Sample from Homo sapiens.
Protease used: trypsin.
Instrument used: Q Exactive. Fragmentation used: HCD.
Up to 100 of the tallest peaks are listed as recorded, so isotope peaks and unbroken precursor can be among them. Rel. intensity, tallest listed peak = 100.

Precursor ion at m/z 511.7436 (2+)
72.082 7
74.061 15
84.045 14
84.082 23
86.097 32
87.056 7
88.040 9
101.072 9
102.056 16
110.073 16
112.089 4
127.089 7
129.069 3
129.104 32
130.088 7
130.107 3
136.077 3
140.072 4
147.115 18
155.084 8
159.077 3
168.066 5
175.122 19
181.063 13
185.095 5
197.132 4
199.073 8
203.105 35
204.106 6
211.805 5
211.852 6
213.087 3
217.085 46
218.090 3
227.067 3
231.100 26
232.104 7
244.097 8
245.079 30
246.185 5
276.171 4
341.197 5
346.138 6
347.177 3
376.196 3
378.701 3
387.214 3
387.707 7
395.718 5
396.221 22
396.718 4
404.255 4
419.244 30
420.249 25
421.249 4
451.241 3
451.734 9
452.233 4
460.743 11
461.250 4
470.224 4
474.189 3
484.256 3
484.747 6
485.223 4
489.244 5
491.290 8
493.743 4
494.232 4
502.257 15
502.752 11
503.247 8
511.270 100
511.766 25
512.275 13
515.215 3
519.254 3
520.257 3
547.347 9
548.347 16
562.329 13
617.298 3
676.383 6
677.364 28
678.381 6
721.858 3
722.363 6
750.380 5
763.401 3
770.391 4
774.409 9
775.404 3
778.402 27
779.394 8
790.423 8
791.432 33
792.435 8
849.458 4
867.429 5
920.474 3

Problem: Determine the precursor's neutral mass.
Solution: The value is 1021.473 Da, the product of (m/z − 1.00728) and 2.

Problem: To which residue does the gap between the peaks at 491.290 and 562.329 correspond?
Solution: Measured gap 71.039 versus residue mass 71.037: a match to alanine (A).

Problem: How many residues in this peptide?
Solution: Peptide length = 10 residues.

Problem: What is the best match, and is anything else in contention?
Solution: DETDASSAVK (confidence 0.99)

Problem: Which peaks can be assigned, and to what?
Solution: a2 217.09, y1-H2O 129.10, b2 245.08, y7 677.36, y8 778.40, immonium K-NH3 84.08, y1 147.12, immonium E 102.06, immonium T 74.06, immonium E-H2O 84.05, y6 562.33, a1 88.04, y5 491.29, immonium V 72.08, y1-NH3 130.09, y2 246.19, y4 404.26, a2 13C 218.09, b2-H2O 227.07, y1-H2O 13C 130.11

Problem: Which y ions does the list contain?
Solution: y1, y2, y4, y5, y6, y7 and y8.